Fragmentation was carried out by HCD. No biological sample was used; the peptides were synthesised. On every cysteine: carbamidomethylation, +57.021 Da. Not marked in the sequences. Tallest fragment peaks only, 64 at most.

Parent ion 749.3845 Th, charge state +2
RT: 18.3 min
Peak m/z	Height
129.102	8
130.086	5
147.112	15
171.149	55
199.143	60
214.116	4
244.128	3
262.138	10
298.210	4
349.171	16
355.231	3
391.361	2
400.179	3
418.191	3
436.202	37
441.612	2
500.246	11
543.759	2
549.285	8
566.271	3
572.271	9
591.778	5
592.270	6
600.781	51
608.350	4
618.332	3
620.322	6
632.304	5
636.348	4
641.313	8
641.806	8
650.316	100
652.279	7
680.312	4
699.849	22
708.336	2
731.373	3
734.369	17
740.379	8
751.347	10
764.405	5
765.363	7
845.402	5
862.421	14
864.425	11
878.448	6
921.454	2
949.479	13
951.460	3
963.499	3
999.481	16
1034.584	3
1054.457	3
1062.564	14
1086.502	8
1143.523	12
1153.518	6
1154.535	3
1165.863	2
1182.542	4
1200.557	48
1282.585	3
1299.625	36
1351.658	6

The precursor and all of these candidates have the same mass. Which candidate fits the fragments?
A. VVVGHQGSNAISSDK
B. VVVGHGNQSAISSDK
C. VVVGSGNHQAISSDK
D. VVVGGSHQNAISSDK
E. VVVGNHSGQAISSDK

Option D.

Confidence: 99%
Assigned peaks: {"129.102": "y1-H2O", "130.086": "y1-NH3", "147.112": "y1", "171.149": "a2", "199.143": "b2", "214.116": "int. VGG", "244.128": "y2-H2O", "262.138": "y2", "298.210": "b3", "349.171": "y3", "355.231": "b4", "418.191": "y4-H2O", "436.202": "y4", "500.246": "y9^2", "543.759": "y10^2", "549.285": "y5", "572.271": "y11^2", "591.778": "y12-H2O^2", "592.270": "y12-NH3^2", "600.781": "y12^2", "608.350": "a7", "618.332": "b7-H2O", "620.322": "y6", "636.348": "b7", "641.313": "y13-H2O^2", "641.806": "y13-NH3^2", "650.316": "y13^2", "699.849": "y14^2", "734.369": "y7", "740.379": "prec-H2O^2", "764.405": "b8", "845.402": "y8-NH3", "862.421": "y8", "878.448": "b9", "949.479": "b10", "999.481": "y9", "1062.564": "b11", "1086.502": "y10", "1143.523": "y11", "1182.542": "y12-H2O", "1200.557": "y12", "1282.585": "y13-NH3", "1299.625": "y13", "1351.658": "b14"}